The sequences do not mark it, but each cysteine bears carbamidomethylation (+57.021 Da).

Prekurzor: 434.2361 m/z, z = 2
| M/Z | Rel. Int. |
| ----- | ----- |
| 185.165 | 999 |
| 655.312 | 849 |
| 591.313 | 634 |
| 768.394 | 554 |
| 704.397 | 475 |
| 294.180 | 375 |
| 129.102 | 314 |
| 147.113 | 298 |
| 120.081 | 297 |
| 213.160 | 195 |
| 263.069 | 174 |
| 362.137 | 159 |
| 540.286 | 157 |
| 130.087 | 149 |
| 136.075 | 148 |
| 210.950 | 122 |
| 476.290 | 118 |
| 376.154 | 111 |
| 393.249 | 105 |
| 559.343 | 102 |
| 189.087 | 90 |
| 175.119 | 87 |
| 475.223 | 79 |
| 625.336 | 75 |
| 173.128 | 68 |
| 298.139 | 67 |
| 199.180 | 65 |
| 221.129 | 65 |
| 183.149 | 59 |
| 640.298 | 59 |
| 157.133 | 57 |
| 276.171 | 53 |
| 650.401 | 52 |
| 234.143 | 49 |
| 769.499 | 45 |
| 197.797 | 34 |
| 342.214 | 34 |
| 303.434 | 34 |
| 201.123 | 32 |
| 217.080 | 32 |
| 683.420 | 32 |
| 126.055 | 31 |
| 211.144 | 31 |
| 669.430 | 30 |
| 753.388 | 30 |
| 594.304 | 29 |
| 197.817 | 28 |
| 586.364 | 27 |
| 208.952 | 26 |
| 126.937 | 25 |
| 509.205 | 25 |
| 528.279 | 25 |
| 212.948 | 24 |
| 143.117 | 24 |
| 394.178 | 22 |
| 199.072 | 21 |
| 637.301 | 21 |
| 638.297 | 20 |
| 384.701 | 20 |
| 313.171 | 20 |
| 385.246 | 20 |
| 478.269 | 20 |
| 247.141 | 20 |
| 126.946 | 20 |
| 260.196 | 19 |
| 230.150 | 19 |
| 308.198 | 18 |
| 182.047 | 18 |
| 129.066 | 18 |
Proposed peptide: VLDM(+15.99)VFK (confidence 0.99)
Elemental formula: C40H66N8O11S; Theoretical neutral mass: 866.4572 Da; Precursor error: +0.5 ppm; Intensity explained: 74%; Backbone bonds with an ion: 6 of 6; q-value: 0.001; Order not shown by the fragments: none
Fragment matches: a2 = 185.165 | y5 = 655.312 | y5-CH4SO = 591.313 | y6 = 768.394 | y6-CH4SO = 704.397 | y2 = 294.180 | y1-H2O = 129.102 | y1 = 147.113 | imm(F) = 120.081 | b2 = 213.160 | internal DM(+15.99) = 263.069 | internal DM(+15.99)V = 362.137 | y4 = 540.286 | y1-NH3 = 130.087 | internal LDM(+15.99) = 376.154 | y3 = 393.249 | b4 = 475.223 | y2-H2O = 276.171 | internal DM(+15.99)VF = 509.205 | internal M(+15.99)VF = 394.178 | y5-H2O = 637.301 | y6++ = 384.701

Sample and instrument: Digestion of the proteins employed trypsin. Spectra were acquired by HCD fragmentation.